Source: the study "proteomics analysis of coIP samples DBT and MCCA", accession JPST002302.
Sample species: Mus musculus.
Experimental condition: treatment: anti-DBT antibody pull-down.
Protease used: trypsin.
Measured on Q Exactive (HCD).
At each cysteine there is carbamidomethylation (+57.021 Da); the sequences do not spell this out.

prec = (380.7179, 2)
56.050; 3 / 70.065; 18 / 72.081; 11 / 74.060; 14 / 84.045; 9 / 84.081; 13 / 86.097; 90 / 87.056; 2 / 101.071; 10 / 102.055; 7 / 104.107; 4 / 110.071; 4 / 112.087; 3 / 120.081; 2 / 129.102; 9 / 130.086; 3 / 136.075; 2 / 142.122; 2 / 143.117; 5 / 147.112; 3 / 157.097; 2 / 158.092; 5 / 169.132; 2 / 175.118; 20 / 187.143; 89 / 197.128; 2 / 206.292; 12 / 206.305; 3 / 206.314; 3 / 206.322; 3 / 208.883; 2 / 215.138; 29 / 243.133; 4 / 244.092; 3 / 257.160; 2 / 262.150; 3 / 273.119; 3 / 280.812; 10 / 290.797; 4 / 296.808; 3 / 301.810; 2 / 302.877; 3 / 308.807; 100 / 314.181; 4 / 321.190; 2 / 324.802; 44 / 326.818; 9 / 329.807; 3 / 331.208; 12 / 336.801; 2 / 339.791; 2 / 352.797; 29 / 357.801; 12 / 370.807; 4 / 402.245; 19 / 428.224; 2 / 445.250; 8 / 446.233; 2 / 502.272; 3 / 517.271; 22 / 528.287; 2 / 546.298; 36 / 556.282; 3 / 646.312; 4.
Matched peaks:
175.12 → y1
331.21 → y3
445.25 → y4
546.30 → y5
215.14 → b2
158.09 → y1-17
257.16 → y2-17
314.18 → y3-17
428.22 → y4-17
528.29 → y5-18
321.19 → y6-18^2
197.13 → b2-18
74.06 → a1
187.14 → a2
129.10 → int. GV-28
157.10 → int. GV
273.12 → int. TNG
72.08 → imm(V)
86.10 → imm(L/I)
87.06 → imm(N)
112.09 → imm(R-17)
Matches:
1) TLTNGVR, probability 95%
Mods: none; Chemical formula: C31H57N11O11; Error: -3.5 ppm; Share of listed intensity explained: 46%; Bonds covered: 4 of 6; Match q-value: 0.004